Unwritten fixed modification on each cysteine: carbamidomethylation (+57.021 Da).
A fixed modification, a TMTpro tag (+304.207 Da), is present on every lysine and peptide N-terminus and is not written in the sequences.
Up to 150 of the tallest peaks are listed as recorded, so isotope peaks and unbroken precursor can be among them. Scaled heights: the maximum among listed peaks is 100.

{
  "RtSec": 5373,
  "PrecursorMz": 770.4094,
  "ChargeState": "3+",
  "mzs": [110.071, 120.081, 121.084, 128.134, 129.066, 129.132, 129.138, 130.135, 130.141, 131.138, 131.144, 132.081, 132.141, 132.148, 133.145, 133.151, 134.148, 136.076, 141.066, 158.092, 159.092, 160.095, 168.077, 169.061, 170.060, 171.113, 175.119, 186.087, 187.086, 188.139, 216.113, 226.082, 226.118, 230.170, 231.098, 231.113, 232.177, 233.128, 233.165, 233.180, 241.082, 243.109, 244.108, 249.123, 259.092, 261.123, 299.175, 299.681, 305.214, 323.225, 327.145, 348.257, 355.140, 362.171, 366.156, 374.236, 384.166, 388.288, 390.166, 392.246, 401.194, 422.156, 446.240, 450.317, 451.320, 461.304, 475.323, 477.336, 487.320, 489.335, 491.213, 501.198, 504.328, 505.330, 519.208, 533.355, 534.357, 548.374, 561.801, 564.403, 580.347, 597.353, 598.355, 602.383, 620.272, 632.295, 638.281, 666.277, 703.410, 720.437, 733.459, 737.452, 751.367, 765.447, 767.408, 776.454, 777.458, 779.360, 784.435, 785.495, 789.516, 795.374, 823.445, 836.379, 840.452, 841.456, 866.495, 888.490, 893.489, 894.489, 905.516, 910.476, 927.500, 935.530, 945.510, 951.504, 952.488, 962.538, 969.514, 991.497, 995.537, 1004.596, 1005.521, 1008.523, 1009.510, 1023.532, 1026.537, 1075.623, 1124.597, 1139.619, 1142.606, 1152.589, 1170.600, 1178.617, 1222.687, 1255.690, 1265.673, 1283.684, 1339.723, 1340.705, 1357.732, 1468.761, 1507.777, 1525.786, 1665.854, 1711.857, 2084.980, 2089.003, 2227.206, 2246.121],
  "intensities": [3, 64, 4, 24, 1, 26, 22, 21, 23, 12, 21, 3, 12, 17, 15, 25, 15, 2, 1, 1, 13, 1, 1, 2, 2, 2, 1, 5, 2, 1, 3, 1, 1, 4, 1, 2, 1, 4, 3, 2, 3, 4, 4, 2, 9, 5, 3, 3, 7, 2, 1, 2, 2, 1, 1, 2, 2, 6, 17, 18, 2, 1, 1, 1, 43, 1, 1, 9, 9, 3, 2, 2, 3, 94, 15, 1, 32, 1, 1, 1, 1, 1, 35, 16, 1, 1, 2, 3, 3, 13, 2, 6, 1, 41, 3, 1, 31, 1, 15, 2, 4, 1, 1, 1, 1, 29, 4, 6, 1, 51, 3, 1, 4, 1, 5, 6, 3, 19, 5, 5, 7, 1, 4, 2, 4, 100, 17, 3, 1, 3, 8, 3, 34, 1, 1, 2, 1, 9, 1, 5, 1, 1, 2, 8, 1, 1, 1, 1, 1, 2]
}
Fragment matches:
immonium F 120.081
immonium F+i 121.084
reporter 128.134
reporter 129.132
reporter 129.138
reporter 130.135
reporter 130.141
reporter 131.138
reporter 131.144
reporter 132.141
reporter 132.148
reporter 133.145
reporter 133.151
reporter 134.148
immonium Y 136.076
GQ-28 internal 158.092
immonium W 159.092
immonium W+i 160.095
LG internal 171.113
GQ internal 186.087
GW-28 internal 216.113
EE-28 internal 231.098
PY-28 internal 233.128
EE-18 internal 241.082
GQG internal 243.109
GW internal 244.108
EE internal 259.092
PY internal 261.123
y2^2 299.681
whole tag 305.214
PYE internal 390.166
b1 392.246
YEE internal 422.156
FLGQ internal 446.240
y1 451.320
a2 477.336
b2-18 487.320
b2 505.330
PYEE internal 519.208
y2-64 534.357
y7-17^2 561.801
y2-18 580.347
y2 598.355
b3 602.383
PYEEF internal 666.277
y3-64 720.437
a4 737.452
b4 765.447
y3-17 767.408
y4-64 777.458
PYEEFL internal 779.360
y3 784.435
y4-18 823.445
y4 841.456
a5 866.495
b5 894.489
y5-64 905.516
y5-17 952.488
y6-64 962.538
y5 969.514
a6 995.537
b6-18 1005.521
y6-17 1009.510
b6 1023.532
y6 1026.537
y7-64 1075.623
y7 1139.619
a7 1142.606
b7-18 1152.589
b7 1170.600
y8-64 1222.687
a8 1255.690
b8-18 1265.673
b8 1283.684
b9 1340.705
b10 1468.761
b11-18 1507.777
b11 1525.786
b12 1711.857
Peptide call: SIPYEEFLGQGWM(ox)K
Conf.: 0.99
Mods: oxidation on M13; Precursor mass error: +0.2 ppm; Neutral mass: 2308.206 Da; Order taken from the database: none

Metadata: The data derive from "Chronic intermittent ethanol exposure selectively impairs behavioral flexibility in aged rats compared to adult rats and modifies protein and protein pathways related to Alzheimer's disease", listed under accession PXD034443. Source species: Rattus norvegicus. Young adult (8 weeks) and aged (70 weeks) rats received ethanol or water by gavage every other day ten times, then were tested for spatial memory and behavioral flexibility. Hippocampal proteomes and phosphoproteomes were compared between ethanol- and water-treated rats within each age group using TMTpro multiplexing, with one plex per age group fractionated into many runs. Experimental condition: material: hippocampus; time: aged (70 weeks old at start); tmt mix: ethanol gavage and water gavage rats; fraction: 9. The proteins had been digested by trypsin. The instrument used was Q Exactive HF.